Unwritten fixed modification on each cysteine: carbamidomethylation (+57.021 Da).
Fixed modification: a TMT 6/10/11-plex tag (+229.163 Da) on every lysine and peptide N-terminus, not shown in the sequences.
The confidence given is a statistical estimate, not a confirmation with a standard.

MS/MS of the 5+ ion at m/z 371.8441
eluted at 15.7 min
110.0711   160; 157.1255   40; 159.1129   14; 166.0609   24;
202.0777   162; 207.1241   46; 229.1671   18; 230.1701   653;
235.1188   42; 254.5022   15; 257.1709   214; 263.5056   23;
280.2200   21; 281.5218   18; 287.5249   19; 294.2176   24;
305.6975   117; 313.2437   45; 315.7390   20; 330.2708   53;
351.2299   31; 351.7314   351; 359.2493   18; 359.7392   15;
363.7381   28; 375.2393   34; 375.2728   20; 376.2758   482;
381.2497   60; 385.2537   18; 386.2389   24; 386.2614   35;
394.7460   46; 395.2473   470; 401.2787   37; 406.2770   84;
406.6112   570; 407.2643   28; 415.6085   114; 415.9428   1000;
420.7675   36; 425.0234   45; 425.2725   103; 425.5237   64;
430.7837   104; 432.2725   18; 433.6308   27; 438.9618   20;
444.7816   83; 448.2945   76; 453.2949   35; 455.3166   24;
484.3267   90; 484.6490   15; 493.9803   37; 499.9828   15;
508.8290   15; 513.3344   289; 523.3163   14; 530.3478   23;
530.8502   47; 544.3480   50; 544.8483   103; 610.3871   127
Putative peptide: KDSVKPHK [99%]
Calculated mass: 1854.1862 Da
Neutral mass: 1854.184 Da
Residues the ladder does not order: none
Marked peaks:
110.0711   160 <Imm-H>; 157.1255   40 <n/a>; 159.1129   14 <n/a>; 166.0609   24 <n/a>;
202.0777   162 <n/a>; 207.1241   46 <int. PH-CO>; 229.1671   18 <n/a>; 230.1701   653 <tag ion>;
235.1188   42 <int. PH>; 254.5022   15 <n/a>; 257.1709   214 <y2++>; 263.5056   23 <n/a>;
280.2200   21 <n/a>; 281.5218   18 <n/a>; 287.5249   19 <n/a>; 294.2176   24 <b1++>;
305.6975   117 <y3++>; 313.2437   45 <n/a>; 315.7390   20 <n/a>; 330.2708   53 <n/a>;
351.2299   31 <n/a>; 351.7314   351 <b2++>; 359.2493   18 <y1-NH3>; 359.7392   15 <n/a>;
363.7381   28 <n/a>; 375.2393   34 <n/a>; 375.2728   20 <n/a>; 376.2758   482 <y1>;
381.2497   60 <n/a>; 385.2537   18 <y6+++>; 386.2389   24 <b3-H2O++>; 386.2614   35 <n/a>;
394.7460   46 <n/a>; 395.2473   470 <b3++>; 401.2787   37 <n/a>; 406.2770   84 <n/a>;
406.6112   570 <n/a>; 407.2643   28 <n/a>; 415.6085   114 <n/a>; 415.9428   1000 <b5+++>;
420.7675   36 <n/a>; 425.0234   45 <n/a>; 425.2725   103 <n/a>; 425.5237   64 <n/a>;
430.7837   104 <n/a>; 432.2725   18 <n/a>; 433.6308   27 <n/a>; 438.9618   20 <n/a>;
444.7816   83 <b4++>; 448.2945   76 <b6+++>; 453.2949   35 <n/a>; 455.3166   24 <int. KP>;
484.3267   90 <y4++>; 484.6490   15 <n/a>; 493.9803   37 <b7+++>; 499.9828   15 <n/a>;
508.8290   15 <n/a>; 513.3344   289 <y2>; 523.3163   14 <n/a>; 530.3478   23 <n/a>;
530.8502   47 <n/a>; 544.3480   50 <n/a>; 544.8483   103 <n/a>; 610.3871   127 <y3>

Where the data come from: Sample origin: Chryseobacterium sp. P567. Sample details: strain: WX1; material: cells; time: 24 h; medium: doxycycline degradation medium. Protease used: trypsin. Data were collected with HCD fragmentation on Orbitrap Exploris 480.